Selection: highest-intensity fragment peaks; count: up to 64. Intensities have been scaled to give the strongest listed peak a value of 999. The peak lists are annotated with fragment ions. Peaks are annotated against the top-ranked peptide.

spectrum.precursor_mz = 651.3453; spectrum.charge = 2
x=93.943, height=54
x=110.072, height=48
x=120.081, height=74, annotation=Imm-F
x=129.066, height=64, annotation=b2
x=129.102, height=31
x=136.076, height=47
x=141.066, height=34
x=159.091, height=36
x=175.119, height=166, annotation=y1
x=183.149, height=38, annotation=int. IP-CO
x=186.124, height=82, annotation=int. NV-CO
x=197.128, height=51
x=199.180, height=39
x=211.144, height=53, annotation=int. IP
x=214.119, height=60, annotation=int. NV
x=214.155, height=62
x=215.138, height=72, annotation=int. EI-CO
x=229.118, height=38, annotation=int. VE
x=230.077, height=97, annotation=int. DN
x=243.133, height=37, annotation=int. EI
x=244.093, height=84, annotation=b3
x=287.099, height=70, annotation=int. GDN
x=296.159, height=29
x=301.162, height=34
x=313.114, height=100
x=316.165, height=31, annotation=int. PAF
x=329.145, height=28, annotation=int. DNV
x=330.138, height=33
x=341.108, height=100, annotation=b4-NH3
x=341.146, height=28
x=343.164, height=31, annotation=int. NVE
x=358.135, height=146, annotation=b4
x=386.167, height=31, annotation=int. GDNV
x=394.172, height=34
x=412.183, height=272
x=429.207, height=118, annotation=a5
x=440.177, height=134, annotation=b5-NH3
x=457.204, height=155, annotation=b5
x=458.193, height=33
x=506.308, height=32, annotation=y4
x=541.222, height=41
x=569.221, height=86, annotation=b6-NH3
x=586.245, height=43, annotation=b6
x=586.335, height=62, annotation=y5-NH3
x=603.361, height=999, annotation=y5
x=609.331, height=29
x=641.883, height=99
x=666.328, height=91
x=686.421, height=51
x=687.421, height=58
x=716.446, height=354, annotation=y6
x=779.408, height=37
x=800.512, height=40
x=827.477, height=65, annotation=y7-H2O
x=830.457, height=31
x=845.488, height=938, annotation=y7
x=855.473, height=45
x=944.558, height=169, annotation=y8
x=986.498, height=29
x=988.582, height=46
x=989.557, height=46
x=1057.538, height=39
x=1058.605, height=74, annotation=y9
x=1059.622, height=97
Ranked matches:
1. AGDNVEIPAFLR: firm, 99%
Calculated monoisotopic mass: 1300.6776 Da
Matched intensity: 72%
Bonds covered: 8 of 11
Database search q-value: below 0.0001
Protein: Cell division protein FtsZ (ftsZ, A1BAK7)
Residues: 529-540
Measured neutral mass: 1300.676 Da
Order not fixed by the main ion series: A1-G2, A9-L11

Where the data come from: The sample was taken from Paracoccus denitrificans SD1. Experimental condition: material: cells. Enzyme: trypsin. Acquisition details: instrument Orbitrap Exploris 480, fragmentation HCD.